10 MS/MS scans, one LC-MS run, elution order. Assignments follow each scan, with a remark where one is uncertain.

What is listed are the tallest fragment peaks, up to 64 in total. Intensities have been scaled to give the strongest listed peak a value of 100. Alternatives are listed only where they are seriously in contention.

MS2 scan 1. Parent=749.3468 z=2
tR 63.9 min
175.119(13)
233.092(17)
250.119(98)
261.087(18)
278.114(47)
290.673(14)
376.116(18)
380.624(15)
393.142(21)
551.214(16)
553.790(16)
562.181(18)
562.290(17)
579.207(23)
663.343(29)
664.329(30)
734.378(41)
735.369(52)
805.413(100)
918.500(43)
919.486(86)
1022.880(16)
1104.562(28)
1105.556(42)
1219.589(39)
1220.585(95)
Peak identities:
y(1): 175.119
y(5): 562.290
y(6): 663.343
y(7): 734.378
y(8): 805.413
y(9): 918.500
y(11): 1104.562
y(12): 1219.589
b(2): 278.114
b(3): 393.142
b(5): 579.207
b(2)-NH3: 261.087
b(3)-NH3: 376.116
b(5)-NH3: 562.181
a(2): 250.119
y(11) iso1: 1105.556
y(12) iso1: 1220.585
Match: NYDGEIAATASTQR as its M+1 isotope
Posterior probability: 0.45
Also possible: NYDGEIAATASTQ(deam)R, probability 0.05

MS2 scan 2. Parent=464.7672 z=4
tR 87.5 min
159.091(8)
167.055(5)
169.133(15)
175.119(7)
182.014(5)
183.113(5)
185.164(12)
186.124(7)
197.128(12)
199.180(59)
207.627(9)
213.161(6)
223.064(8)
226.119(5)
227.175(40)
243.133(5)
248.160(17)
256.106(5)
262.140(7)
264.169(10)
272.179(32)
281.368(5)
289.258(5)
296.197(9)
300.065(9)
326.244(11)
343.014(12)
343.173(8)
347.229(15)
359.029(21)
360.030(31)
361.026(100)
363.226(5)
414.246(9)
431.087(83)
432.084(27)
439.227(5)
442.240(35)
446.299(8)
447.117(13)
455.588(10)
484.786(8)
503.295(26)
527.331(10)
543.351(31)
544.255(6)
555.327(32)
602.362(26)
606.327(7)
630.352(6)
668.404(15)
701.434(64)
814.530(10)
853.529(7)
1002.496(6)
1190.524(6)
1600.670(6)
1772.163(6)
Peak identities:
y(2): 248.160
y(3): 347.229
y(4): 446.299
y(5): 543.351
y(5)++: 272.179
b(3): 343.173
b(4): 442.240
b(5): 555.327
b(6): 668.404
b(7)++: 363.226
b(8): 853.529
b(9)++: 484.786
b(11)++: 606.327
a(4): 414.246
a(5): 527.331
int. PVV: 296.197
int. VIL: 326.244
W immonium: 159.091
Match: GREVILGKN(deam)WGTPVVTK as its M+1 isotope
Posterior probability: 0.90
Also possible: none close
PTMs: deamidation on N9 | Elemental formula: C84H139N23O24 | Cleavages seen: 12 of 16

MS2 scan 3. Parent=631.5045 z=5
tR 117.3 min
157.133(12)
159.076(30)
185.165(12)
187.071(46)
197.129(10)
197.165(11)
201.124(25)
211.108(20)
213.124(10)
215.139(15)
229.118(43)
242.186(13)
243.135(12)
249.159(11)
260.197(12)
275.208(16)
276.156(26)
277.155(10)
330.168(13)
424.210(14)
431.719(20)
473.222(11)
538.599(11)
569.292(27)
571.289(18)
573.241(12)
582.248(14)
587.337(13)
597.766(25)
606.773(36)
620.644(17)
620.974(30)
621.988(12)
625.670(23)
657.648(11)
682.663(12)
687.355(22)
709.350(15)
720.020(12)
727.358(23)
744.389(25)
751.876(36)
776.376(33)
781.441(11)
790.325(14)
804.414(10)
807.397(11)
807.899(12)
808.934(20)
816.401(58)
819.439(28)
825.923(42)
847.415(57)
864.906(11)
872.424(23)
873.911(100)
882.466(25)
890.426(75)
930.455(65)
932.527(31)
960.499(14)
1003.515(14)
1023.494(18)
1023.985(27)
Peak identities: no ion series assigned
Match: not identified

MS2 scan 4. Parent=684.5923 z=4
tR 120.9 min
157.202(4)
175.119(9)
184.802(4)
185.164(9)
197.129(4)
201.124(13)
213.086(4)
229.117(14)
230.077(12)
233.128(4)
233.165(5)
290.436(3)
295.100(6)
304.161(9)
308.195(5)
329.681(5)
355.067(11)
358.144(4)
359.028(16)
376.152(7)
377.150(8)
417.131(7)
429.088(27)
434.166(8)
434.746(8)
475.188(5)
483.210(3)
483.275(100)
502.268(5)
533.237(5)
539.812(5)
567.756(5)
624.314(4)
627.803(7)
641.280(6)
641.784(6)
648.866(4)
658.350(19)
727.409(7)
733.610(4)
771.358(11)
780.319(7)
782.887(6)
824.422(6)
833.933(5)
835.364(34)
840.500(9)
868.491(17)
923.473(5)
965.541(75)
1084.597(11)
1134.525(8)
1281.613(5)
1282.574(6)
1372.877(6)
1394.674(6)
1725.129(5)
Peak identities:
y(1): 175.119
y(2): 304.161
y(5): 658.350
y(5)++: 329.681
y(7): 868.491
y(7)++: 434.746
y(8): 965.541
y(8)++: 483.275
y(9)++: 539.812
y(11)++: 648.866
b(2): 229.117
b(3): 376.152
b(3)-H2O: 358.144
a(2): 201.124
int. IPP: 308.195
int. PEKF: 502.268
Match: VEM(ox)PEKFPYGDEAFIPPLPKEER as its M+1 isotope
Posterior probability: 0.90
Also possible: none close
PTMs: oxidation on M3 | Elemental formula: C126H188N28O38S | Cleavages seen: 9 of 22

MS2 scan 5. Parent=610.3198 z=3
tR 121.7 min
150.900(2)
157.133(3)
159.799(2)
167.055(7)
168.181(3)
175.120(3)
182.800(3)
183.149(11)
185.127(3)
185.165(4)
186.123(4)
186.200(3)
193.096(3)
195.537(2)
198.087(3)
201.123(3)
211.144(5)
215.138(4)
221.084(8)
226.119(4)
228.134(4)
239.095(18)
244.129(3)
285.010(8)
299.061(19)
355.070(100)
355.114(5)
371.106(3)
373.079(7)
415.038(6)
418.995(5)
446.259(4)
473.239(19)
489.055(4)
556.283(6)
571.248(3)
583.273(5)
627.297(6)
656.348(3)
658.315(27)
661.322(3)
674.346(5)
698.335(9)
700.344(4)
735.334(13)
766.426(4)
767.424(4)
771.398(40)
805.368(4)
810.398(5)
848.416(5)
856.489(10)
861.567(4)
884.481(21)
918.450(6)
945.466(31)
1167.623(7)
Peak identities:
y(4): 446.259
y(6): 735.334
y(7): 848.416
y(8): 945.466
y(8)++: 473.239
b(5): 658.315
b(6): 771.398
b(7): 884.481
y(2)-H2O: 244.129
a(7): 856.489
Match: (cam)-VRTEDLLPLC(cam)EALDK
Posterior probability: 0.15
Also possible: VRTED(cam)LLPLC(cam)EALDK, probability 0.10; VRTE(cam)DLLPLC(cam)EALDK, probability 0.10

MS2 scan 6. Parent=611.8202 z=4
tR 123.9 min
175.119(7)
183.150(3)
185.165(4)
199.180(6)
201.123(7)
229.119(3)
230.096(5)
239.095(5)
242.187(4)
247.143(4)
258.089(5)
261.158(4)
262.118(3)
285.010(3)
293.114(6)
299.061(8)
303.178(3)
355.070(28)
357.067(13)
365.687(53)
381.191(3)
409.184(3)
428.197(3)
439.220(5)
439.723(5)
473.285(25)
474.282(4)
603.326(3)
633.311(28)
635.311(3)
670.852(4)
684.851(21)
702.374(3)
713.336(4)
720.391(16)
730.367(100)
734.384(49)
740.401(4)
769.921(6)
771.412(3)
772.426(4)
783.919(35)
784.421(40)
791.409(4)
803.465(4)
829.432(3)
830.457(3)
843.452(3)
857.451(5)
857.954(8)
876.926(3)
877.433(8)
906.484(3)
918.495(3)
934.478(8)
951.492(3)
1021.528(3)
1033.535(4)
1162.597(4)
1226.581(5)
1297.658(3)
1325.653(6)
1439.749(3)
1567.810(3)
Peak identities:
y(1): 175.119
y(2): 303.178
y(4): 473.285
y(5): 633.311
y(6): 730.367
y(6)++: 365.687
y(7): 877.433
y(7)++: 439.220
b(2): 242.187
b(11)++: 684.851
b(12)++: 734.384
b(13)++: 783.919
b(14)++: 857.451
y(6)-NH3: 713.336
int. EV-CO: 201.123
int. EV: 229.119
int. PC(cam)-CO: 230.096
int. FV: 247.143
int. PC(cam): 258.089
int. YE: 293.114
int. PC(cam)GI: 428.197
y(7)++ iso1: 439.723
b(13)++ iso1: 784.421
b(14)++ iso1: 857.954
Match: KIYEVYGDRPFVVFPC(cam)GIQR as its M+1 isotope
Posterior probability: 0.90
Also possible: none close
PTMs: carbamidomethylation on C16 | Elemental formula: C114H171N29O29S | Cleavages seen: 9 of 19

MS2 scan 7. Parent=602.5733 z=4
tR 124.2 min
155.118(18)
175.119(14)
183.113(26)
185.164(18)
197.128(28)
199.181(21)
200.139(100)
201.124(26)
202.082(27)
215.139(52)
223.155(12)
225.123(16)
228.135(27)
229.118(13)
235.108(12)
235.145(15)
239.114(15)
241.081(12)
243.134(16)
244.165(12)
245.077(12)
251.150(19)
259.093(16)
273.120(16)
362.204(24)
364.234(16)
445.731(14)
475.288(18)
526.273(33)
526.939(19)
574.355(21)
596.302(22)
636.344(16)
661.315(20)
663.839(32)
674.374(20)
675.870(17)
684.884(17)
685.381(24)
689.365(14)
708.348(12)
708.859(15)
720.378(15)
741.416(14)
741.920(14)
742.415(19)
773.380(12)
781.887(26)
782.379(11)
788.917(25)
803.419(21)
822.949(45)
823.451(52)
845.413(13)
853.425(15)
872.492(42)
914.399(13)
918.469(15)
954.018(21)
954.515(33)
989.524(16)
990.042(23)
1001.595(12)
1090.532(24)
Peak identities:
y(4): 362.204
y(5): 475.288
y(6): 574.355
y(10): 1001.595
y(13)++: 684.884
y(14)++: 741.416
y(15)++: 822.949
y(16)++: 872.492
y(17)++: 954.018
y(17)+++: 636.344
y(18)++: 989.524
b(2): 228.135
y(13)-H2O++: 675.870
a(2): 200.139
int. NSA: 273.120
y(13)++ iso1: 685.381
y(14)++ iso1: 741.920
y(14)++ iso2: 742.415
y(15)++ iso1: 823.451
y(17)++ iso1: 954.515
Match: NLNSAYVYLHTEGEKLVITGGK as its M+1 isotope
Posterior probability: 0.98
Also possible: none close
PTMs: none | Elemental formula: C108H172N28O34 | Cleavages seen: 11 of 21

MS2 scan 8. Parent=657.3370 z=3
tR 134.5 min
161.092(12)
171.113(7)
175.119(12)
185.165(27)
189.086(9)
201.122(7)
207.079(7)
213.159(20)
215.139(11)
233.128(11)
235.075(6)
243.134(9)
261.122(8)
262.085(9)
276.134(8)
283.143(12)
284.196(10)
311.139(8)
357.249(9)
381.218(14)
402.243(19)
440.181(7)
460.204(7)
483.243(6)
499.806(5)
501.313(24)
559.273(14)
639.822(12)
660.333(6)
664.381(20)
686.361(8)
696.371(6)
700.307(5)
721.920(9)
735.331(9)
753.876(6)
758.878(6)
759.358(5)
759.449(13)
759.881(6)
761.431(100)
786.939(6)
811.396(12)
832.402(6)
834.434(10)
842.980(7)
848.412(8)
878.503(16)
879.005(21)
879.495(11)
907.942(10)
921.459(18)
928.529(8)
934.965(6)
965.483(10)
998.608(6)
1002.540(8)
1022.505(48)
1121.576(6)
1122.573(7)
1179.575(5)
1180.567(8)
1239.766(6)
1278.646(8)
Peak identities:
y(1): 175.119
y(3): 402.243
y(4): 501.313
y(5): 664.381
y(6): 761.431
y(6)++: 381.218
y(7): 921.459
y(8): 1022.505
y(9): 1121.576
b(2): 189.086
b(5): 460.204
b(7): 735.331
b(8): 848.412
a(2): 161.092
int. LV-CO: 185.165
int. VT: 201.122
int. LV: 213.159
int. PY-CO: 233.128
int. PY: 261.122
int. TC(cam): 262.085
int. FQ: 276.134
y(9) iso1: 1122.573
Match: STN(deam)GVFQLVTC(cam)PYVINR as its M+1 isotope
Posterior probability: 0.90
Also possible: none close
PTMs: deamidation on N3 and carbamidomethylation on C11 | Elemental formula: C87H137N23O27S | Cleavages seen: 11 of 16

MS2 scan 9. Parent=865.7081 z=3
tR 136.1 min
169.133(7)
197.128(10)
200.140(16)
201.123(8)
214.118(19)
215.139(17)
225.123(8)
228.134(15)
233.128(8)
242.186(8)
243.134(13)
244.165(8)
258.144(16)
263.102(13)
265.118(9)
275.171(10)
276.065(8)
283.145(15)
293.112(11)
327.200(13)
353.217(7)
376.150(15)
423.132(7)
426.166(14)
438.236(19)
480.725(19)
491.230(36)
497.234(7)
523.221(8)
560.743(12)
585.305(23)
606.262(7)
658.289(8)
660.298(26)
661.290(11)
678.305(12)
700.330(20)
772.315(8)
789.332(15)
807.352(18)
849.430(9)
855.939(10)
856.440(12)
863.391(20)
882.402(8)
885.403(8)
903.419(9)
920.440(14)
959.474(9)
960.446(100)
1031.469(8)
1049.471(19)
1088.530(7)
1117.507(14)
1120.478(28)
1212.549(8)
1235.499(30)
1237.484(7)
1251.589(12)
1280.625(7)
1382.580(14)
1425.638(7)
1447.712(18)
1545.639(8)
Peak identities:
y(2): 275.171
y(3): 438.236
y(4): 585.305
y(5): 700.330
y(6): 863.391
y(7): 960.446
y(7)++: 480.725
y(8): 1120.478
y(8)++: 560.743
y(9): 1235.499
y(10): 1382.580
y(11): 1545.639
b(2): 243.134
b(6): 678.305
b(7): 807.352
b(8): 920.440
b(9): 1049.471
b(10): 1212.549
y(2)-NH3: 258.144
b(2)-H2O: 225.123
b(5)-H2O: 497.234
b(6)-H2O: 660.298
b(6)-NH3: 661.290
b(7)-H2O: 789.332
b(8)-NH3: 903.419
b(9)-H2O: 1031.469
a(2): 215.139
int. FD: 263.102
int. YE-CO: 265.118
int. DC(cam): 276.065
int. YE: 293.112
int. PYD: 376.150
int. FDC(cam): 423.132
int. YFD: 426.166
int. PYDF: 523.221
Match: ELGTNYEIEYFDC(cam)PYDFYQK as its M+1 isotope
Posterior probability: 0.99
Also possible: none close
PTMs: carbamidomethylation on C13 | Elemental formula: C120H160N24O39S | Cleavages seen: 14 of 19

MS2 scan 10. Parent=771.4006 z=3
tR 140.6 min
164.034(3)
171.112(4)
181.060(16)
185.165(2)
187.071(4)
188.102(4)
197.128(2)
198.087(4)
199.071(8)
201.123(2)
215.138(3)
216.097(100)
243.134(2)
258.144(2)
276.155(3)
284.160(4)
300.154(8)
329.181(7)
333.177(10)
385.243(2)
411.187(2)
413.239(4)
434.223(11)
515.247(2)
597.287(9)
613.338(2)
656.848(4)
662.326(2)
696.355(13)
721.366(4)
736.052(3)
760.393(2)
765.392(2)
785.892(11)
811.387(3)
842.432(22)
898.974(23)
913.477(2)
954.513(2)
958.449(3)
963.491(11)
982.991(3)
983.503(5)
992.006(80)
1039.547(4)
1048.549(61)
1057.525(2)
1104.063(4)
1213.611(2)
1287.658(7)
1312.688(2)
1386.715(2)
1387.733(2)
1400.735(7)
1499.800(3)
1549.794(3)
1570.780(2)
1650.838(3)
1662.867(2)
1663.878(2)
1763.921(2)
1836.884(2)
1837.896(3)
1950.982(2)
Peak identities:
y(2): 276.155
y(3): 333.177
y(4): 434.223
y(5): 597.287
y(6): 696.355
y(7): 811.387
y(8): 958.449
y(9): 1057.525
y(10): 1213.611
y(11): 1312.688
y(11)++: 656.848
y(12)++: 721.366
y(13): 1570.780
y(13)++: 785.892
y(14)++: 842.432
y(15)++: 898.974
y(16)++: 963.491
y(17)++: 992.006
y(18)++: 1048.549
b(2): 216.097
b(3): 329.181
b(5): 515.247
y(2)-H2O: 258.144
y(18)-H2O++: 1039.547
y(19)-NH3++: 1104.063
b(2)-H2O: 198.087
b(2)-NH3: 199.071
a(2): 188.102
precursor-NH3+++: 765.392
int. IG: 171.112
int. GE: 187.071
int. EL-CO: 215.138
int. EL: 243.134
int. IGE: 300.154
int. IGEL: 413.239
Match: SQIGELLEEVRVFDVYTGEK as its M+1 isotope
Posterior probability: 0.99
Also possible: none close
PTMs: none | Elemental formula: C103H163N25O35 | Cleavages seen: 17 of 19

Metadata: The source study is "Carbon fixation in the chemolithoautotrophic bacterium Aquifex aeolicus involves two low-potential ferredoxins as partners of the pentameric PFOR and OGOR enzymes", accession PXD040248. Sampled organism(s): Aquifex aeolicus. Experimental condition: strain: VF5; material: cells; medium: SME mineral medium with H2/CO2 and thiosulfate; time: late exponential phase; extract: soluble fraction. Proteolytic enzyme: trypsin. For these measurements the instrument was Q Exactive and fragmentation was done by HCD.